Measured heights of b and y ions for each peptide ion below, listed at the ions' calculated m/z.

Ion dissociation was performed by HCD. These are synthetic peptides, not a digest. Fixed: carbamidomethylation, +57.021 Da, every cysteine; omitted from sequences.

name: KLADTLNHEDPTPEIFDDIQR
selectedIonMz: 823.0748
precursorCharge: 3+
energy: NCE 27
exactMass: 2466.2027
m/e	abundance	assignment
175.1190	0.457	y1
303.1775	0.128	y2
416.2616	0.302	y3
447.2456	0.146	b8++
511.7669	0.182	b9++
566.7853	1.000	y9++
569.2804	0.950	b10++
617.8068	0.170	b11++
646.3155	0.273	y5
665.8355	0.129	y11++
668.3306	0.416	b12++
756.4250	0.164	b7
781.3783	0.304	b14++
793.3839	0.577	y6
906.4680	0.196	y7
1020.4871	0.157	y17++
1035.5105	0.165	y8
1113.5190	0.366	y19++
1132.5634	0.856	y9
1330.6637	0.228	y11

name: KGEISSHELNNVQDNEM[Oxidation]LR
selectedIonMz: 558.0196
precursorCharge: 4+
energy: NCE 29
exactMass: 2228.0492
m/e	abundance	assignment
175.1190	0.051	y1
186.1237	0.014	b2
258.1448	0.006	b5++
288.2030	0.041	y2
315.1663	0.008	b3
339.6656	0.008	y5++
365.8525	0.004	b10+++
370.1903	0.020	b7++
397.1791	0.008	y6++
403.8668	0.021	b11+++
428.2504	0.023	b4
434.7116	0.079	b8++
435.2384	0.053	y3
436.8896	0.004	b12+++
461.2084	0.023	y7++
491.2536	0.091	b9++
510.7426	0.007	y8++
515.2824	0.007	b5
517.9181	0.008	b14+++
548.2751	0.391	b10++
564.2810	0.056	y4
598.9466	0.007	b16+++
602.3144	0.007	b6
605.2966	1.000	b11++
654.8307	0.185	b12++
678.3239	0.090	y5
718.8600	0.021	b13++
739.3734	0.027	b7
793.3509	0.210	y6
833.3950	0.007	b15++
868.4159	0.024	b8
921.4095	0.176	y7
981.5000	0.015	b9
1095.5430	0.008	b10
1209.5858	0.004	b11

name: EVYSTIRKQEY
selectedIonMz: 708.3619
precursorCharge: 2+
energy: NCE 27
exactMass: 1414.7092
m/e	abundance	assignment
182.0812	0.050	y1
229.1183	0.318	b2
311.1237	0.021	y2
392.1816	0.082	b3
439.1823	0.058	y3
469.2587	0.028	y7++
479.2137	0.027	b4
512.7747	0.133	y8++
553.3036	0.196	b9++
567.2773	0.068	y4
580.2613	0.012	b5
594.3064	1.000	y9++
617.8250	0.495	b10++
643.8406	0.207	y10++
693.3454	0.012	b6
723.3784	0.156	y5
836.4625	0.173	y6
849.4465	0.076	b7
937.5101	0.215	y7
977.5414	0.169	b8
1024.5422	0.484	y8
1105.6000	0.079	b9
1187.6055	0.516	y9

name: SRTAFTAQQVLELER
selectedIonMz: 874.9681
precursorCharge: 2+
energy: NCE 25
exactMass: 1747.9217
m/e	abundance	assignment
175.1190	1.000	y1
244.1404	0.202	b2
304.1616	0.086	y2
345.1881	0.097	b3
416.2252	0.076	b4
417.2456	0.436	y3
545.7856	0.077	b10++
546.2882	0.080	y4
563.2936	0.106	b5
659.3723	0.102	y5
666.8489	0.081	b12++
758.4407	0.082	y6
831.4521	0.075	y14++
863.4370	0.089	b8
1014.5579	0.114	y8
1085.5950	0.172	y9
1090.5640	0.166	b10
1186.6426	0.173	y10
1203.6481	0.094	b11
1332.6907	0.340	b12
1333.7111	0.305	y11
1505.7958	0.174	y13
1574.8173	0.466	b14

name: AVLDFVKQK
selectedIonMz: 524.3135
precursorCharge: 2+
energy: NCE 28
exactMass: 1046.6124
m/e	abundance	assignment
147.1128	0.085	y1
171.1128	0.583	b2
275.1714	0.071	y2
284.1969	0.084	b3
325.2052	0.049	y5++
382.7187	0.057	y6++
399.2238	0.063	b4
403.2664	0.145	y3
439.2607	0.804	y7++
488.7949	0.200	y8++
502.3347	0.116	y4
546.2922	0.058	b5
645.3607	0.042	b6
649.4032	0.300	y5
764.4301	0.670	y6
877.5142	1.000	y7
901.5142	0.036	b8
976.5826	0.019	y8

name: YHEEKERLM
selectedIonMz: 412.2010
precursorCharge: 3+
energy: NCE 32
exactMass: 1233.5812
m/e	abundance	assignment
150.0583	0.233	y1
263.1424	0.073	y2
301.1295	0.593	b2
338.6942	0.078	y5++
403.2155	0.148	y6++
419.2435	0.362	y3
430.1721	0.280	b3
486.7303	0.078	b7++
536.2662	1.000	y8++
548.2861	0.811	y4
559.2147	0.070	b4
676.3810	0.254	y5
805.4236	0.421	y6
934.4662	0.312	y7